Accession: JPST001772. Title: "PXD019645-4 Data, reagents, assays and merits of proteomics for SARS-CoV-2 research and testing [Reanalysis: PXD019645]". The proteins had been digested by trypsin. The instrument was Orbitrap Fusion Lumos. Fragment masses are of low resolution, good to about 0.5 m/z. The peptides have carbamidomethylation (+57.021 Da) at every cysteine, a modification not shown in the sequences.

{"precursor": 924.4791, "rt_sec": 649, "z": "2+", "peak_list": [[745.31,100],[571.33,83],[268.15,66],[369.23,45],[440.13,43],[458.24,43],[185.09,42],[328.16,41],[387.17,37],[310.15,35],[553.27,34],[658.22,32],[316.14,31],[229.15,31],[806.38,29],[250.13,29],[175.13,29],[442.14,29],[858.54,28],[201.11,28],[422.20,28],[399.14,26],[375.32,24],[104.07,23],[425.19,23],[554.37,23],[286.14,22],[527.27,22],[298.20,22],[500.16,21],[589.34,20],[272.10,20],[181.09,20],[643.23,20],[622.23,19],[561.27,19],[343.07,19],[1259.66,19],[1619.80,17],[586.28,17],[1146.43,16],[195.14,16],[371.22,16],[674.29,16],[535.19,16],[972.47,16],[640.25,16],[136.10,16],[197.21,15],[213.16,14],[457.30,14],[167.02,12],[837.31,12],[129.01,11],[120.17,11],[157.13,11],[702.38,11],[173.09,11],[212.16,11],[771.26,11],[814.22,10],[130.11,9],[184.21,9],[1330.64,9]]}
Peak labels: y1 175.13; y3 375.32; y5 571.33; y6 658.22; y7 745.31; y8 858.54; y12 1259.66; y13 1330.64; y16 1619.80; b2 229.15; b3 316.14; b6 589.34; b7 702.38; y1-H2O 157.13; y4-NH3 457.30; b3-H2O 298.20; b4-H2O 399.14; b5-H2O 500.16; a2 201.11; a6 561.27; a7 674.29; y9 or b10-H2O 972.47
Putative IDs:
1. MPSTTAISSNISSPVTVR, probability 0.99
Formula: C77H134N22O28S; Share of listed intensity explained: 39%; Cleavages seen: 11 of 17; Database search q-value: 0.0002; Stretches of unproven order: M1-P2, S8-N10, P14-V15, T16-V17